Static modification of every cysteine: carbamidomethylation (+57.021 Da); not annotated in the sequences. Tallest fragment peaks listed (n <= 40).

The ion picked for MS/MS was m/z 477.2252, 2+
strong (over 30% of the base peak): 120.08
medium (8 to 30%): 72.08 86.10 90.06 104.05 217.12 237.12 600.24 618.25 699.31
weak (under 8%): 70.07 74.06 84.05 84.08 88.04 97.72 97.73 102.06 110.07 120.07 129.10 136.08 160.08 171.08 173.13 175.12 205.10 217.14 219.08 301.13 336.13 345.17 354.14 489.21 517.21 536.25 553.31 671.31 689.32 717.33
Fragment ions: y_1+ +A (90.06); y_2+ +F (237.12); b_3+ +TDH (354.14); b_4+ +Y (517.21); b_5+ +T (618.25); b_6+ +V (717.33); b_3-H2O+ (336.13); b_5-H2O+ (600.24); b_6-H2O+ (699.31); a_1+ (74.06); a_4+ (489.21); HY internal (301.13); immonium V (72.08); immonium D (88.04); immonium H (110.07); immonium F (120.08); immonium Y (136.08)
Best hit: TDHYTVFA
Certainty: very strong, 98%
Other candidates: -
Modifications: none; Calculated mass: 952.4290 Da; Precursor error: +7.1 ppm; Share of listed intensity explained: 73%; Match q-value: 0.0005; Neutral mass: 952.436 Da; Cleavage: one end was not made by the enzyme; Residues whose order the peaks leave open: T1-H3

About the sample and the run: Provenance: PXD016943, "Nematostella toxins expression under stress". The sample comes from Nematostella vectensis. Proteolytic enzyme: trypsin. The instrument was Q Exactive, and the fragmentation method was HCD.